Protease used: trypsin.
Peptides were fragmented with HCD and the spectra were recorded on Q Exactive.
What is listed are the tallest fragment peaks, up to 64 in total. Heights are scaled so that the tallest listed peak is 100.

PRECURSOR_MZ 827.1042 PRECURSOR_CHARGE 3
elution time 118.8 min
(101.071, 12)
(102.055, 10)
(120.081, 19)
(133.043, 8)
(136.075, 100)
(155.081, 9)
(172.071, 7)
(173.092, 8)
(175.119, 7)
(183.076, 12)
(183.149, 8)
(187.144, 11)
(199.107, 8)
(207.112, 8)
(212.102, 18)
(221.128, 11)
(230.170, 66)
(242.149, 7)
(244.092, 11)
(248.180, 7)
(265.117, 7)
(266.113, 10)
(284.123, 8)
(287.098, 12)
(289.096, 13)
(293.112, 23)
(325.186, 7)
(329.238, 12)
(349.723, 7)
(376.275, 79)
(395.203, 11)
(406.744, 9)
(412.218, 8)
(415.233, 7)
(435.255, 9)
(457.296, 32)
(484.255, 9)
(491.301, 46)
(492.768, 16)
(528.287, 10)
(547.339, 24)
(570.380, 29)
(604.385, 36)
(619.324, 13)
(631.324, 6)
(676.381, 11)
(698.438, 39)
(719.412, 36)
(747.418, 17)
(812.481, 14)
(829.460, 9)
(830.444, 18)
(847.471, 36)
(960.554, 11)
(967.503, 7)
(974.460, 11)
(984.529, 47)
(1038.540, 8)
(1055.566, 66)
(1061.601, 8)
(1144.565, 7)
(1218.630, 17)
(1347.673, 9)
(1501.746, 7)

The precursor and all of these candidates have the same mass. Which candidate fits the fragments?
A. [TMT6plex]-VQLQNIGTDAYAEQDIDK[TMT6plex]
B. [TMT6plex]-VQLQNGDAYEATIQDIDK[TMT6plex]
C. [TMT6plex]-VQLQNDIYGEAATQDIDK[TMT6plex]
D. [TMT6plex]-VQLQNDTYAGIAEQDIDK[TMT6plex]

The answer is B. Matched b and y fragment ions: 10 for A, 16 for B, 10 for C and 10 for D.

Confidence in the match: high
Peak identities: 136.075 immonium Y, 376.275 y1, 230.170 tag ion, 1055.566 b8, 984.529 b7, 491.301 y2, 698.438 b4, 604.385 y3, 719.412 y4, 847.471 y5, 457.296 b2, 570.380 b3, 293.112 int YE, 830.444 y5-17, 1218.630 b9, 812.481 b5, 287.098 int NGD, 329.238 b1, 101.071 immonium Q, 244.092 int QD, 960.554 y6, 102.055 immonium E, 829.460 y5-18, 155.081 int AT-18, 1347.673 b10, 1038.540 b8-17, 1061.601 y7, 173.092 int AT, 172.071 int NG, 265.117 int YE-28, 415.233 y5-18^2, 1501.746 b12-18, 242.149 int QL, 967.503 b7-17